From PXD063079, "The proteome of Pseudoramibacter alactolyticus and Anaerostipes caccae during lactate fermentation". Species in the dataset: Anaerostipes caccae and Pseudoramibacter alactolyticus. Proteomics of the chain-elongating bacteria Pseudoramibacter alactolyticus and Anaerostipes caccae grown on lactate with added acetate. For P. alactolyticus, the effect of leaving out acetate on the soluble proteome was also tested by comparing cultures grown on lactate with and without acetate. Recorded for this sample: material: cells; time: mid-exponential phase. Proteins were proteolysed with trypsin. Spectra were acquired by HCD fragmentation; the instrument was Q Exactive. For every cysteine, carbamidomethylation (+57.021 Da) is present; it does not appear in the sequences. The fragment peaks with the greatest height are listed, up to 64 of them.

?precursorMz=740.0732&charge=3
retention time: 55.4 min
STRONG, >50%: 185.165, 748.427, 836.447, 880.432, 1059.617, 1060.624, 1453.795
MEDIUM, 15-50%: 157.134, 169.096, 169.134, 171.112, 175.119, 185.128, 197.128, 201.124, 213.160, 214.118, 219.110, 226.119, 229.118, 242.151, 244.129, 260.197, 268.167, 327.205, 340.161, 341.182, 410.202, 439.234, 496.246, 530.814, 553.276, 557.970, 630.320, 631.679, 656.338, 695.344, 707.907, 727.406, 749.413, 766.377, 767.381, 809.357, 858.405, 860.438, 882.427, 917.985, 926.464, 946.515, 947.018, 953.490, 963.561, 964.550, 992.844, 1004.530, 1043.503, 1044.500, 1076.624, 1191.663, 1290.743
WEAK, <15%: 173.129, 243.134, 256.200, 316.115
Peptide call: LVNPQNVYVDLSKPLYDLK (fairly high, 90%)
PTMs: none; Calculated mass: 2217.2045 Da; Precursor mass error: -3.0 ppm; Bond coverage: 9 of 18; Observed mass: 2217.198 Da
Peaks accounted for:
185.17  a2
213.16  b2
260.20  y2
327.21  b3
340.16  int(NPQ)
439.23  int(VNPQ)
727.41  y12^2
748.43  y6
946.52  y16^2
947.02  y16^2 iso1
963.56  y8
1059.62  y9-NH3
1060.62  y9-NH3 iso1
1076.62  y9
1191.66  y10
1290.74  y11
1453.80  y12